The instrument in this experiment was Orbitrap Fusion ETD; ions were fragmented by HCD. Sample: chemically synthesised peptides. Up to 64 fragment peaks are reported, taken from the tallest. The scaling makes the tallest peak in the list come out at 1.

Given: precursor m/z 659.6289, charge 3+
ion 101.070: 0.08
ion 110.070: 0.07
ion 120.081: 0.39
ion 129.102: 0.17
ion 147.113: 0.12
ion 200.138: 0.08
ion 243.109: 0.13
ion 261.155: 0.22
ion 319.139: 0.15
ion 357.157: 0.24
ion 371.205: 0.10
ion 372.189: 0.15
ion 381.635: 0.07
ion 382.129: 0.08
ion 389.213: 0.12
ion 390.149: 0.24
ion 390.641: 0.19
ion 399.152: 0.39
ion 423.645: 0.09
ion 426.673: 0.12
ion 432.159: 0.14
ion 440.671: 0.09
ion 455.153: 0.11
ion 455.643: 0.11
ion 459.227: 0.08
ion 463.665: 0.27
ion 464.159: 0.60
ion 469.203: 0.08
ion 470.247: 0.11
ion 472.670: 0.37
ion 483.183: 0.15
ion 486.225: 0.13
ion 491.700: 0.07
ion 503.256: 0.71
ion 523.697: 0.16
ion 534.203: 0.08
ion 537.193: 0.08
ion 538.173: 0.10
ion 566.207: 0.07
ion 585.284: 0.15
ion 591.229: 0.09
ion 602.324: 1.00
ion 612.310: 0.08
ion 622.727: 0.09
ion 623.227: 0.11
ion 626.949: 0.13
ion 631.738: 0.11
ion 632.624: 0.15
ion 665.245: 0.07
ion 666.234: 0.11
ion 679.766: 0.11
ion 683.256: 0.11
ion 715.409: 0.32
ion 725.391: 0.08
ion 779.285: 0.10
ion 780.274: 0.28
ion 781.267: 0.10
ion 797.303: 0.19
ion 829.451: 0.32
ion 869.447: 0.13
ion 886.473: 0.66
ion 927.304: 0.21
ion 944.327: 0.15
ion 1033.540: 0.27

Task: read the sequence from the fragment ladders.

At charge 3+, a precursor m/z of 659.6289 gives a neutral mass of 1975.865 Da.

y series from the C-terminal end, starting value H2O + H+ (19.018):
y1 147.113: +128.095 = K
y2 261.155: +114.042 = N
y3 389.213: +128.058 = Q
y4 503.256: +114.043 = N
y5 602.324: +99.068 = V
y6 715.409: +113.085 = L/I
y7 829.451: +114.042 = N
y8 886.473: +57.022 = G
y9 1033.540: +147.067 = F
Beyond the last y ion, up to the whole peptide (MH+): 943.33 = an open gap

Reading from the N-terminal end, the b series starts at a proton (1.007):
b? 683.256: +682.249 = an open gap
b? 797.303: +114.047 = N
b? 944.327: +147.024 = M(+15.99)

These singly charged ions give only part of the sequence: <682.249>NM(+15.99)FGNLVNQNK. Read L as L or I.

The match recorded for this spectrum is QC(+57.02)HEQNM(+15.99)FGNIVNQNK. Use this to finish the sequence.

- QC(+57.02)HEQ: calculated 682.249, observed 682.249
Peptide mass: 1975.863 Da (calculated).

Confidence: firm
Peaks accounted for: 147.113 (y1); 261.155 (y2); 389.213 (y3); 503.256 (y4); 602.324 (y5); 715.409 (y6); 829.451 (y7); 886.473 (y8); 1033.540 (y9); 683.256 (b5); 797.303 (b6); 399.152 (b6++); 944.327 (b7); 472.670 (b7++); 631.738 (b10++); 129.102 (y1-H2O); 371.205 (y3-H2O); 372.189 (y3-NH3); 486.225 (y4-NH3); 869.447 (y8-NH3); 538.173 (b4-NH3); 665.245 (b5-H2O); 666.234 (b5-NH3); 779.285 (b6-H2O); 780.274 (b6-NH3); 390.149 (b6-H2O++); 390.641 (b6-NH3++); 927.304 (b7-NH3); 463.665 (b7-H2O++); 464.159 (b7-NH3++); 566.207 (b9-NH3++); 622.727 (b10-H2O++); 623.227 (b10-NH3++); 679.766 (b11-NH3++); 101.070 (a1); 243.109 (internal-QN); 319.139 (internal-FGN); 110.070 (imm(H)); 120.081 (imm(F)); 781.267 (b6-NH3 13C)